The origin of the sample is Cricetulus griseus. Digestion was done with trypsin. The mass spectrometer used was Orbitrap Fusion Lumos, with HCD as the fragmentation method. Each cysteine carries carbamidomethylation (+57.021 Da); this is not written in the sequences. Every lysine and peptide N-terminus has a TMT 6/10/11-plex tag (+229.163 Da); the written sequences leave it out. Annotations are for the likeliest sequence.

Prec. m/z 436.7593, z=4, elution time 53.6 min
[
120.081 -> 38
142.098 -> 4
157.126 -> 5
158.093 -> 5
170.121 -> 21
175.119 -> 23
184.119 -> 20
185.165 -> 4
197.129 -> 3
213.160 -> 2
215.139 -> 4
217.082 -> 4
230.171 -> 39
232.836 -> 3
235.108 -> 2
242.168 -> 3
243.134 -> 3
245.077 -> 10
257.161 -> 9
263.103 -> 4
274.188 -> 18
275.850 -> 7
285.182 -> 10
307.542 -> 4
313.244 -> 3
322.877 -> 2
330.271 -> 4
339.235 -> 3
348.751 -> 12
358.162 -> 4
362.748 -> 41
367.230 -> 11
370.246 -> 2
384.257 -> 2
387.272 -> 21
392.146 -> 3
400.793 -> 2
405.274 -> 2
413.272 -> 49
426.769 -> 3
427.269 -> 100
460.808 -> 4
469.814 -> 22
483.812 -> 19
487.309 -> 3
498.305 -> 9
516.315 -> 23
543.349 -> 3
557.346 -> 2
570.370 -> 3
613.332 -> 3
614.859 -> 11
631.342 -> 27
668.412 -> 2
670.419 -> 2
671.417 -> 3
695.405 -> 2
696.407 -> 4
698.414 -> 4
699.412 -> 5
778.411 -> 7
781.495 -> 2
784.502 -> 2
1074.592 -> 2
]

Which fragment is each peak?
y1 +R at 175.119; y2 +V at 274.188; y3 +L at 387.272; y4 +E at 516.315; y5 +D at 631.342; y6 +F at 778.411; b1 +H at 367.230; b1++ at 184.119; b2++ +K at 362.748; b2+++ at 242.168; b3++ +E at 427.269; b3+++ at 285.182; b4++ +L at 483.812; b4+++ at 322.877; b5++ +F at 557.346; b6++ +D at 614.859; y1-NH3 at 158.093; y2-NH3 at 257.161; y3-NH3 at 370.246; y4-H2O at 498.305; y5-H2O at 613.332; a1 at 339.235; int LV-CO at 185.165; int LV at 213.160; int EL-CO at 215.139; int DE-CO at 217.082; int FD-CO at 235.108; int EL at 243.134; int DE at 245.077; int FD at 263.103; int DEL at 358.162; int FDE at 392.146; int KE at 487.309; immonium F at 120.081; tag ion at 230.171

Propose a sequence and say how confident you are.
HKELFDELVR (near certain, 99%)